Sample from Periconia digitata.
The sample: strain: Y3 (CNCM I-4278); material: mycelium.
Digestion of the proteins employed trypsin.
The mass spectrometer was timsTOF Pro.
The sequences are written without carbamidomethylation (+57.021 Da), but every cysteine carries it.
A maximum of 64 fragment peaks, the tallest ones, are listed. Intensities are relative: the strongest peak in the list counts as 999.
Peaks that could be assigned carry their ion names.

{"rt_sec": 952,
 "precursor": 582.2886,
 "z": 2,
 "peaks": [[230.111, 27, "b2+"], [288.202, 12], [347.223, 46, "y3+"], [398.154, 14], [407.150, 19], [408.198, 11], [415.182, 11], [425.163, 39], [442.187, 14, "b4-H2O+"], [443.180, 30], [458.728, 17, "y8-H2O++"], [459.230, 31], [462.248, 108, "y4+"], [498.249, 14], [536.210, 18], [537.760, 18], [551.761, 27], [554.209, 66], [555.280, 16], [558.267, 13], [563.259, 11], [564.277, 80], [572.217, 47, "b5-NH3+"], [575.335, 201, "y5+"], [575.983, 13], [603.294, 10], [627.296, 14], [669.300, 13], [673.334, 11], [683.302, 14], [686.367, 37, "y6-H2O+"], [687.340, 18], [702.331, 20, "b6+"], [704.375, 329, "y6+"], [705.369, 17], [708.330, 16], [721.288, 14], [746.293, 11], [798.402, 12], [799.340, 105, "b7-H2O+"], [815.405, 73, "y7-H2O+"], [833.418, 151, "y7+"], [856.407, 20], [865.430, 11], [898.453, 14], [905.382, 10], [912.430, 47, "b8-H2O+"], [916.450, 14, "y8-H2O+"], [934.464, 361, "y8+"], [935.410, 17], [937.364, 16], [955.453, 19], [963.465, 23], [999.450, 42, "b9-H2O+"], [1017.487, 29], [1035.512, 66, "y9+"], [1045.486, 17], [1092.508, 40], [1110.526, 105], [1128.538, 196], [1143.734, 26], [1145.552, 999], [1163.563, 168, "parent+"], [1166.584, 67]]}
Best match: QTTEELDLSK (very strong, 99%)
Chemical formula: C48H82N12O21
Calculated mass: 1162.5717 Da
Explained intensity: 46%
Backbone bonds with an ion: 7 of 9
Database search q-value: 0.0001
Taxon: Periconia digitata
Observed mass: 1162.563 Da
Order taken from the database: L8-K10